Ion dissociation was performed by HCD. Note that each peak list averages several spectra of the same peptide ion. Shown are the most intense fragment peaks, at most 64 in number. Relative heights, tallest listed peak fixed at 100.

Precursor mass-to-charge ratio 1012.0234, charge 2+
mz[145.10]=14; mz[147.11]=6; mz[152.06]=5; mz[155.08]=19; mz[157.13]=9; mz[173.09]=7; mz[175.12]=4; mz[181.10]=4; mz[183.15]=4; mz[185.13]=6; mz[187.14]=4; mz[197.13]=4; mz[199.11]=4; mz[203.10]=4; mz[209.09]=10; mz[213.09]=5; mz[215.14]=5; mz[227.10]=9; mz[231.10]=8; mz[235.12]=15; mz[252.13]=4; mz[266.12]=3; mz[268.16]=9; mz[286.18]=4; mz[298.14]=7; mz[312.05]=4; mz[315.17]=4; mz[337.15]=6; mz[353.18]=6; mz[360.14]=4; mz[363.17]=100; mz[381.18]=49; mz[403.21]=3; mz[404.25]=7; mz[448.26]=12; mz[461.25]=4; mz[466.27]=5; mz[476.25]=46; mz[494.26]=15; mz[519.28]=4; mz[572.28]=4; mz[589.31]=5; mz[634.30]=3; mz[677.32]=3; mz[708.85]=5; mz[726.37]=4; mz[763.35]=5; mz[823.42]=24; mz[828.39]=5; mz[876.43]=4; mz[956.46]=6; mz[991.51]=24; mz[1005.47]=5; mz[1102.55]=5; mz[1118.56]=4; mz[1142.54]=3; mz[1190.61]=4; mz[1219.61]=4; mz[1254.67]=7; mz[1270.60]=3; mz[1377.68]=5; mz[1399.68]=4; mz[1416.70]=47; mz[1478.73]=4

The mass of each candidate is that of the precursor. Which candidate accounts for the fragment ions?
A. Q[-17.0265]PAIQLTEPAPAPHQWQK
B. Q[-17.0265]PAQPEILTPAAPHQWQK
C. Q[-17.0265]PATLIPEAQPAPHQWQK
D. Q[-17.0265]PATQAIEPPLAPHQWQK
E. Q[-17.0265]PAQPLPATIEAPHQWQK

Q[-17.0265]PATLIPEAQPAPHQWQK, candidate C. Per candidate, the matched b and y ions number 7 for A, 7 for B, 12 for C, 7 for D and 6 for E.

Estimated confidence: secure
Fragment assignments: 145.10 is int(AT-CO), 147.11 is y1, 155.08 is int(AT-H2O), 173.09 is int(AT), 181.10 is a2, 187.14 is int(TL-CO), 197.13 is int(TL-H2O), 199.11 is int(PE-CO), 209.09 is b2, 215.14 is int(TL), 227.10 is int(PE), 235.12 is int(PH), 252.13 is a3, 266.12 is int(HQ), 268.16 is int(ATL-H2O), 286.18 is int(ATL), 298.14 is int(PEA), 353.18 is a4, 363.17 is b4-H2O, 381.18 is b4, 403.21 is int(PAPH), 461.25 is y3, 466.27 is a5, 476.25 is b5-H2O, 494.26 is b5, 572.28 is y4-NH3, 589.31 is y4, 677.32 is int(PHQWQ), 708.85 is y12++, 726.37 is y5, 823.42 is y6, 991.51 is y8, 1102.55 is y9-NH3, 1190.61 is y10, 1399.68 is y12-NH3, 1416.70 is y12